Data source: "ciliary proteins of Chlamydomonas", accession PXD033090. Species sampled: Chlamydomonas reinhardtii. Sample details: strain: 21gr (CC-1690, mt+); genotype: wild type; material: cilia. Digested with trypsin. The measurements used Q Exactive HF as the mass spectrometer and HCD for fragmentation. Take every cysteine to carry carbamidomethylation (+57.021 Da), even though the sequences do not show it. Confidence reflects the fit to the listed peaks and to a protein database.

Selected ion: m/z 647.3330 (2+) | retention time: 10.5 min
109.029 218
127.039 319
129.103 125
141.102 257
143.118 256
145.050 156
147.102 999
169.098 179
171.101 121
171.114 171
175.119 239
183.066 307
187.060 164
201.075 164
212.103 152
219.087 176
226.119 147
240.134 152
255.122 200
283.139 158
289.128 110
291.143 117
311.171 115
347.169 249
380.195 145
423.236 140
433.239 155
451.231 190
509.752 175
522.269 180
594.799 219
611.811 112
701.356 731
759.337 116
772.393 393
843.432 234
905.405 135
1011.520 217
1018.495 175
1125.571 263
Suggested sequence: APGGPAAAPSASPSR, 99%
Mods: none
Chemical formula: C54H88N18O19
Theoretical neutral mass: 1292.6473 Da
Precursor error: +3.2 ppm
Explained intensity: 45%
Bonds covered: 9 of 14
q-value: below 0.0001
Organism: Chlamydomonas reinhardtii
Peak identities:
109.029 218 ?
127.039 319 ?
129.103 125 ?
141.102 257 a2
143.118 256 ?
145.050 156 ?
147.102 999 ?
169.098 179 b2
171.101 121 ?
171.114 171 ?
175.119 239 y1
183.066 307 ?
187.060 164 ?
201.075 164 ?
212.103 152 internal PGG
219.087 176 ?
226.119 147 b3
240.134 152 internal PAA
255.122 200 ?
283.139 158 b4
289.128 110 ?
291.143 117 ?
311.171 115 internal PAAA
347.169 249 ?
380.195 145 b5
423.236 140 a6
433.239 155 ?
451.231 190 b6
509.752 175 ?
522.269 180 b7
594.799 219 ?
611.811 112 y14++
701.356 731 y7
759.337 116 ?
772.393 393 y8
843.432 234 y9
905.405 135 ?
1011.520 217 y11
1018.495 175 ?
1125.571 263 y13